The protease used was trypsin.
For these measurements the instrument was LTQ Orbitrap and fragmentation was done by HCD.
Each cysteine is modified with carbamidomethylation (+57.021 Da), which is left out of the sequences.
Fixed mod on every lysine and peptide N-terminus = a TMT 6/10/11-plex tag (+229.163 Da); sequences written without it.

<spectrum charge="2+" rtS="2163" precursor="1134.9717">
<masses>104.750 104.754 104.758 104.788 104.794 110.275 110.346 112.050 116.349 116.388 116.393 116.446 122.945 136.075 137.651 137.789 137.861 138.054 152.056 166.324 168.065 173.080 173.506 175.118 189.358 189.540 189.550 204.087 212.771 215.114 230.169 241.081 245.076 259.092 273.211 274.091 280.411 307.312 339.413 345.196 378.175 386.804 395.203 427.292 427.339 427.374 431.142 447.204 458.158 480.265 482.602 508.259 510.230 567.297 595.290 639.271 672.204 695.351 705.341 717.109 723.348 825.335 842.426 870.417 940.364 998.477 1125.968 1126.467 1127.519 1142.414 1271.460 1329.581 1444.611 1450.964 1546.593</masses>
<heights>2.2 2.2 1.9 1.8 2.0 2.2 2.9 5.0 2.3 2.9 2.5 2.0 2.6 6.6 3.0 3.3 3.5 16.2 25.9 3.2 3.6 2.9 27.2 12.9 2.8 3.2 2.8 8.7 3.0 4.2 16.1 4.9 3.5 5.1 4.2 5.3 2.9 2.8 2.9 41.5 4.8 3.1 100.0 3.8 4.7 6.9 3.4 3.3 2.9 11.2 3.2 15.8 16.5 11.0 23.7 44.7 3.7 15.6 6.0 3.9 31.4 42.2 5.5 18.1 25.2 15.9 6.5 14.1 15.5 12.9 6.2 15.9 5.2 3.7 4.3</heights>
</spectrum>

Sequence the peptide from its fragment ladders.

The 2+ precursor at m/z 1134.9717 corresponds to a neutral mass of 2267.929 Da.

Reading the y ions from the C-terminus, with water plus a proton (19.018) as the start:
y1 175.118: +156.100 = R
y3 395.203: +220.085 = a mass that would fit G + Y
y4 510.230: +115.027 = D
y5 639.271: +129.041 = E
y 825.335: +186.064 = a mass that would fit W, or A + D, or E + G
y 940.364: +115.029 = D
y 1142.414: +202.050 = a mass that would fit D + S
y 1271.460: +129.046 = E
y 1546.593: +275.133 = a mass that would fit F + Q
Step from the final y ion to the whole peptide (MH+): 722.34 = a gap that this step does not resolve

b series from the N-terminal end, starting value H+ (1.007):
b1 345.196: +344.189 = D with the terminal +229.16
b2 508.259: +163.063 = Y
b3 595.290: +87.031 = S
b4 723.348: +128.058 = Q
b5 870.417: +147.069 = F
b6 998.477: +128.060 = Q
b7 1127.519: +129.042 = E
b9 1329.581: +202.062 = a mass that would fit A + M, or D + S
b10 1444.611: +115.030 = D

These steps get as far as DYSQFQE[gap 202.062]D[gap 186.064]ED[gap 220.085]R, leaving the gaps open.

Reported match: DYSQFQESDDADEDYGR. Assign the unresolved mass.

202.062: SD, 202.059 by calculation
186.064: AD, 186.064 by calculation
220.085: YG, 220.085 by calculation
Peptide mass: 2267.929 Da (calculated).

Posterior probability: 0.99
Labelled peaks:
175.118: y1
395.203: y3
510.230: y4
639.271: y5
825.335: y7
940.364: y8
1142.414: y10
1271.460: y11
1546.593: y13
345.196: b1
508.259: b2
595.290: b3
723.348: b4
870.417: b5
998.477: b6
1127.519: b7
1329.581: b9
1444.611: b10
215.114: y2-NH3
378.175: y3-NH3
705.341: b4-H2O
480.265: a2
567.297: a3
695.351: a4
842.426: a5
1125.968: prec-H2O++
1126.467: prec-NH3++
245.076: internal DE
431.142: internal DADE
136.075: imm(Y)
230.169: whole tag